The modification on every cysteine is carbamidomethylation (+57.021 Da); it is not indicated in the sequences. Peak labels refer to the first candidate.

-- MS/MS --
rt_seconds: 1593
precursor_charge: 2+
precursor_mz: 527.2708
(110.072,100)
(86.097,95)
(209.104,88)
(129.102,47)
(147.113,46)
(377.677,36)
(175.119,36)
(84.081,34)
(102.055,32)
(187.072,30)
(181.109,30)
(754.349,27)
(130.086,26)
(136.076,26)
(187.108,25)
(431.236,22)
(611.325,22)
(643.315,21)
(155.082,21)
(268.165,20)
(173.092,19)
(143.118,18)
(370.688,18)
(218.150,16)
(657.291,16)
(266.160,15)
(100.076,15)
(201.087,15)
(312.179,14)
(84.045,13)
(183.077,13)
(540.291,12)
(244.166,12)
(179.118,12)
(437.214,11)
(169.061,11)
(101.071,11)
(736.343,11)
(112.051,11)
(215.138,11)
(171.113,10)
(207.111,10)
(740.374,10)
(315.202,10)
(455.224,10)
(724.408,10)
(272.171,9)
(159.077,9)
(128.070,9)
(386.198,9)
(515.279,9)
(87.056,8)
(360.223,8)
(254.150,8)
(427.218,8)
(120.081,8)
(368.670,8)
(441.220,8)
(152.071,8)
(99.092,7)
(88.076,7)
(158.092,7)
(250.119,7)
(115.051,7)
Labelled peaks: 175.119: y1 +R | 312.179: y2 +H | 441.220: y3 +E | 540.291: y4 +V | 611.325: y5 +A | 724.408: y6 +L | 201.087: b2 +EA | 158.092: y1-NH3 | 183.077: b2-H2O | 102.055: a1 | 173.092: a2 | 437.214: int(AVEH) | 84.045: E-H2O immonium | 86.097: L/I immonium | 110.072: H immonium
What it could be:
* EAELAVEHR 99%
Chemical formula: C44H72N14O16
Mass error: +1.9 ppm
Share of listed intensity explained: 32%
Cleavages seen: 7 of 8
From protein: Perilipin-1 homolog (plin-1, A8WHP8)
Observed mass: 1052.527 Da

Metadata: Organisms in this study: Caenorhabditis elegans and Homo sapiens. Protein digestion was performed with trypsin. Acquisition: HCD on Q Exactive HF.